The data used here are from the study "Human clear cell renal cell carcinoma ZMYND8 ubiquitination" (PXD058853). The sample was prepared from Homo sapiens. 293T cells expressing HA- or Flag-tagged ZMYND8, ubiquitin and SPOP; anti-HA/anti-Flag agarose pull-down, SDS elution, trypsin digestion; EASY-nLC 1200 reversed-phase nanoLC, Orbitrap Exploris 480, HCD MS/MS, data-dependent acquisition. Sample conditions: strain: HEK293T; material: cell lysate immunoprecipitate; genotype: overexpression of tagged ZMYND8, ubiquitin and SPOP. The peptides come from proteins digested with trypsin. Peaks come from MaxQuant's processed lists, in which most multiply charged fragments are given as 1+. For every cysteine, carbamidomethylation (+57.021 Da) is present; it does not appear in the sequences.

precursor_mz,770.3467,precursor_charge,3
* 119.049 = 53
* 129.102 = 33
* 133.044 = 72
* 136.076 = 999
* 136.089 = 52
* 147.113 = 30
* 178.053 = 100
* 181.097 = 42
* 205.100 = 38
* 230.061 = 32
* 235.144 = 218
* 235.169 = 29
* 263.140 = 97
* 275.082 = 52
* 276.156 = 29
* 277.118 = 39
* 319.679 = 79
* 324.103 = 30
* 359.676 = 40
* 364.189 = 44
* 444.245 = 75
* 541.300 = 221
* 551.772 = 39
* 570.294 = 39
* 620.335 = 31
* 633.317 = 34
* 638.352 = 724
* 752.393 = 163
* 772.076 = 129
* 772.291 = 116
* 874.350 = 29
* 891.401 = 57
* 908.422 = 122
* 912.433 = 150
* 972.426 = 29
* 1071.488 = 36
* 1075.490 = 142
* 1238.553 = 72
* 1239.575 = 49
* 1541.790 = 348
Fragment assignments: y1 at 147.113; y2 at 276.156; y4 at 444.245; y5 at 541.300; y6 at 638.352; y6^2 at 319.679; y7 at 752.393; y8 at 912.433; y9 at 1075.490; y10 at 1238.553; b2 at 263.140; b3 at 364.189; b8 at 908.422; b9 at 1071.488; y1-H2O at 129.102; y6-H2O at 620.335; b8-NH3 at 891.401; a2 at 235.144; int(CN) at 275.082; int(YC) at 324.103; C(cam) immonium at 133.044; Y immonium at 136.076
Sequence: YVTMVENAYYYCNPPPAEK (confidence 99%)
Modified residues: only the fixed ones; Chemical formula: C105H149N23O32S2; Calculated monoisotopic mass: 2308.0180 Da; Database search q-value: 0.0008; Protein's organism: Homo sapiens; Observed mass: 2308.018 Da